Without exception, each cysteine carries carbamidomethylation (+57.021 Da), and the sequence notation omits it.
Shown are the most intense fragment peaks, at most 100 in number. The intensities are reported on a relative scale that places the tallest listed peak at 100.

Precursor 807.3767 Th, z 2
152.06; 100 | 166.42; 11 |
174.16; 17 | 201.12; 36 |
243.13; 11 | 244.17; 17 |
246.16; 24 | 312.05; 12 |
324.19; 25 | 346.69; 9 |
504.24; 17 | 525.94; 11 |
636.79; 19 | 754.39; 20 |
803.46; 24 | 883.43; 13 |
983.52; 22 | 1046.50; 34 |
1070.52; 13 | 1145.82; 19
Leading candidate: [-17.0265]-QVIEDYEHLEEAR
Estimated confidence: almost certain
Elemental formula: C70H104N18O26; Theoretical neutral mass: 1612.7369 Da; Error: +1.2 ppm; Intensity explained: 34%; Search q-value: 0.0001; Source protein: Pre-mRNA-splicing factor SLU7 (sluh-7, Q21278); Protein positions: 175-187; Protein's organism: Caenorhabditis elegans
Marked peaks: 246.16 y2 | 504.24 y4 | 754.39 y6 | 883.43 y7 | 1046.50 y8 | 324.19 b3 | 636.79 y10-18^2

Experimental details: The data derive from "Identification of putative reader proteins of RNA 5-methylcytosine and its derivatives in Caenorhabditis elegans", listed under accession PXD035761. Sample: Caenorhabditis elegans. Sample details: material: whole worm lysate, RNA bait pulldown; time: gravid adult; medium: NGM plates with E. coli HB101. Digest: trypsin. Mass spectrometer: Q Exactive. Fragments with a clear isotope pattern were recalculated as singly charged ions.